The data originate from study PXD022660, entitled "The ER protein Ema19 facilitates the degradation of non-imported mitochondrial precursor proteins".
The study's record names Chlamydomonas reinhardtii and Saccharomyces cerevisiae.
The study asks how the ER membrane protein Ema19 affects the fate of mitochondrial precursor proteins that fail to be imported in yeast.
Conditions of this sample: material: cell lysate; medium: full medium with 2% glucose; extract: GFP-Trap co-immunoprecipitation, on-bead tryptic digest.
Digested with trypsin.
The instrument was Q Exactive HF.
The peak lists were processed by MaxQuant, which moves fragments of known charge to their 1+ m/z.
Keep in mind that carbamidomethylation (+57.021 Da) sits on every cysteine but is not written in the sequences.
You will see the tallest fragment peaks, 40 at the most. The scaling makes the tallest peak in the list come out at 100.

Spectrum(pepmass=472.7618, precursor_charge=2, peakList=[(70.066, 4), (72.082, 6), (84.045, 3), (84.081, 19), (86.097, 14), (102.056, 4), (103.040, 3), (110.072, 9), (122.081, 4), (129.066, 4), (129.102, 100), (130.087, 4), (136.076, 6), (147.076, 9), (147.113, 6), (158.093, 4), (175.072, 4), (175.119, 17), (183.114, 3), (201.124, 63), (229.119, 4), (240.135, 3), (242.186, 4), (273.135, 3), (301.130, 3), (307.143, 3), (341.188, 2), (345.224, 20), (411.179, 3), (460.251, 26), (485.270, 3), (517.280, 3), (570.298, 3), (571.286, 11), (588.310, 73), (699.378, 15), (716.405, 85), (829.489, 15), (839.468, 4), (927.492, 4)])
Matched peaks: {"175.119": "y1 +R", "345.224": "y3 +AV", "460.251": "y4 +D", "588.310": "y5 +Q", "716.405": "y6 +K", "829.489": "y7 +I", "229.119": "b2 +DI", "485.270": "b4 +KQ", "158.093": "y1-NH3", "570.298": "y5-H2O", "571.286": "y5-NH3", "699.378": "y6-NH3", "201.124": "a2", "242.186": "internal-IK", "72.082": "immonium V", "84.045": "immonium Q-NH3", "84.081": "immonium K-NH3", "86.097": "immonium L/I"}
Suggested sequence: DIKQDAVR, probability 99%
Modifications: none; Molecular formula: C39H69N13O14; Theoretical neutral mass: 943.5087 Da; Precursor mass error: +0.4 ppm; From protein: RNA annealing protein YRA1 (YRA1, Q12159); Protein positions: 88-95; Protein's organism: Saccharomyces cerevisiae; Neutral mass: 943.509 Da; Order not fixed by the main ion series: A6-V7